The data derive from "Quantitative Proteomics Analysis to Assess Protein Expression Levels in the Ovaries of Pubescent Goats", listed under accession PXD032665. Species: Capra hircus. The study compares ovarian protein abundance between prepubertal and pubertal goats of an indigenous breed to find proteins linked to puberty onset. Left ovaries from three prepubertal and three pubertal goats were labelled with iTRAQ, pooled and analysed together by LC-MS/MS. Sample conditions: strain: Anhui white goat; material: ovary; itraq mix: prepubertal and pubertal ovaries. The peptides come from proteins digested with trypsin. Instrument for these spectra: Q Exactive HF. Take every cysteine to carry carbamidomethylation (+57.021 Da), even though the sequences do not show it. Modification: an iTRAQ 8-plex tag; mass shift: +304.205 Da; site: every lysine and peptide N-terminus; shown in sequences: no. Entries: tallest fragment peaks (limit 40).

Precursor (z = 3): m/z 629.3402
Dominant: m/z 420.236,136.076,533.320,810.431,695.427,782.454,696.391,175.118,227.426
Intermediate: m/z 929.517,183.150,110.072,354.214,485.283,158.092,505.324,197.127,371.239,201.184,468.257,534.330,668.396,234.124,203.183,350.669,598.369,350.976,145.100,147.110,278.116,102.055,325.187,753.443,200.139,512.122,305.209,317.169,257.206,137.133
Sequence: DIYNFFSPLNPVR, 99%
Molecular formula: C82[13C]7H132N21[15N]O23; Theoretical neutral mass: 1885.0041 Da; Intensity explained: 73%; Bond coverage: 11 of 12; Observed mass: 1884.999 Da; Termini: one end was not made by the enzyme; Residues whose order the peaks leave open: P11-V12
Explained peaks: 136.076 immonium Y | 158.092 y1-NH3 | 175.118 y1 | 197.127 internal-PV | 278.116 internal-YN | 325.187 internal-PLN | 354.214 y3-NH3 | 371.239 y3 | 420.236 b1 | 468.257 y4-NH3 | 485.283 y4 | 505.324 a2 | 533.320 b2 | 598.369 y5 | 668.396 a3 | 695.427 y6 | 696.391 b3 | 782.454 y7 | 810.431 b4 | 929.517 y8